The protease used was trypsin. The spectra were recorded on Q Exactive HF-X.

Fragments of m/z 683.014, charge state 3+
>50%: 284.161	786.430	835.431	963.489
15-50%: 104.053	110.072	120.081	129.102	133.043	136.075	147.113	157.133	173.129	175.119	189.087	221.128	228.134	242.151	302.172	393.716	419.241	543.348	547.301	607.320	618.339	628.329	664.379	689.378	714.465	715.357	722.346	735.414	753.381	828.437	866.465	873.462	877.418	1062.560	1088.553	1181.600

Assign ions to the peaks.
ion	m/z
M immonium	104.053
a2	173.129
y1	175.119
y7^2	393.716
y4	547.301
y5	618.339
y6	689.378
b7	715.357
y7	786.430
b8	828.437
y8	873.462
y10	1088.553

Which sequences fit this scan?
#1 SLKEAADIMSQSPAAMQIR (0.99)

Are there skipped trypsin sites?
The peptide has 1, after K3.

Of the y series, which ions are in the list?
y1, y4, y5, y6, y7, y8 and y10.